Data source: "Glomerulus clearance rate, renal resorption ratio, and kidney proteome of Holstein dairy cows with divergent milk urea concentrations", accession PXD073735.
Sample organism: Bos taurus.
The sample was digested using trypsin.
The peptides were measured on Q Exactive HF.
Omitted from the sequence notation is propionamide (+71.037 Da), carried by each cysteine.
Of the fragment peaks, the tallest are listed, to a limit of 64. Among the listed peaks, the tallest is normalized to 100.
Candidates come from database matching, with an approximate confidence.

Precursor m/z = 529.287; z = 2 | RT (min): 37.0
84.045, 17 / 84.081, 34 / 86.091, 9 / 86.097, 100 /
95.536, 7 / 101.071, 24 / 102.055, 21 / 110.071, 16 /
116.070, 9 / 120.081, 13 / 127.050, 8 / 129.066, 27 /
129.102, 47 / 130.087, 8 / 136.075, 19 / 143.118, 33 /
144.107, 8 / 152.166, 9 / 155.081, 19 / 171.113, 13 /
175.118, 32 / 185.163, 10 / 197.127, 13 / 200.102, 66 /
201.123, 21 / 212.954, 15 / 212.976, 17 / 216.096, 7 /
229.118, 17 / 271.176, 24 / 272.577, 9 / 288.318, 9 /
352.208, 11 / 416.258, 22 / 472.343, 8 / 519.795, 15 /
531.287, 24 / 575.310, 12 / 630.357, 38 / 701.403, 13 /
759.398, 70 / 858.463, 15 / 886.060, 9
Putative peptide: GAAVEVDLQR
Match probability: 0.99
Modifications: none
Calculated monoisotopic mass: 1056.5564 Da
Intensity explained: 59%
Source protein: UDP-glucuronosyltransferase (MGC152010, A0A3Q1MJX5)
Matched peaks: {"y1": 175.118, "y3": 416.258, "y4": 531.287, "y5": 630.357, "y6": 759.398, "y7": 858.463, "b2": 129.066, "b3": 200.102, "a2": 101.071, "AV-CO internal": 143.118, "AV internal": 171.113, "VE-CO internal": 201.123, "VE internal": 229.118, "imm E-H2O": 84.045, "imm L/I": 86.097, "imm E": 102.055}